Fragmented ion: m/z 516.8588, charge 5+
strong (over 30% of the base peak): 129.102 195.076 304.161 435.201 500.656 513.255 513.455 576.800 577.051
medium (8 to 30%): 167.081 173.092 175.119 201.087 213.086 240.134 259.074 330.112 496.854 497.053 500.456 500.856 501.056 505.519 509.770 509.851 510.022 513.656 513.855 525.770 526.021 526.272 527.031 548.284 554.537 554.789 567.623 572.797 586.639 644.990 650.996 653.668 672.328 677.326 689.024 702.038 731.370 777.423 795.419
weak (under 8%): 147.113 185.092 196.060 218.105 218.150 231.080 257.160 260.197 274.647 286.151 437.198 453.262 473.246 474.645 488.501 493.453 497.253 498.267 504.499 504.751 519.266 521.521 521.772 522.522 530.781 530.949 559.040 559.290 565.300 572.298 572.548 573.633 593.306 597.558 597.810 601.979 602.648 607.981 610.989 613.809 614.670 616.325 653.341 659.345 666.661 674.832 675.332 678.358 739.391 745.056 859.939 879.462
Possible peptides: {"EM(+15.99)AEKEKEKIEREKEELMER": "99%"}
Monoisotopic mass: 2579.2571 Da
Precursor error: +0.2 ppm
Matched intensity: 36%
Source protein: Moesin (MSN, P26038)
Protein positions: 331-350
Measured neutral mass: 2579.258 Da
Order not shown by the fragments: E1-A3, E11-E15
Peaks accounted for: 175.119 -> y1 | 213.086 -> b2-CH4SO | 218.105 -> y3++ | 259.074 -> b2-H2O | 274.647 -> y4++ | 286.151 -> y2-H2O | 304.161 -> y2 | 330.112 -> b3-H2O | 435.201 -> y3 | 513.255 -> precursor-H2O^5 | 513.455 -> precursor-NH3^5 | 513.656 -> precursor-NH3^5 M+1 | 513.855 -> precursor-NH3^5 M+2 | 548.284 -> y4 | 573.633 -> y13+++ | 616.325 -> y14+++ | 659.345 -> y15+++ | 672.328 -> b11-H2O++ | 674.832 -> y10++ | 675.332 -> y10++ M+1 | 677.326 -> y5 | 702.038 -> y16+++ | 731.370 -> y11++ | 745.056 -> y17+++ | 795.419 -> y12++ | 859.939 -> y13++

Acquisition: Organism: Homo sapiens. Experimental condition: clinical group: histologically normal; time: fetal; material: liver; extract: basic reversed-phase peptide fractionation; method: basic reversed-phase fractionation, LTQ Orbitrap Elite; fraction: 02. Protease: trypsin. How were the ions fragmented? By HCD.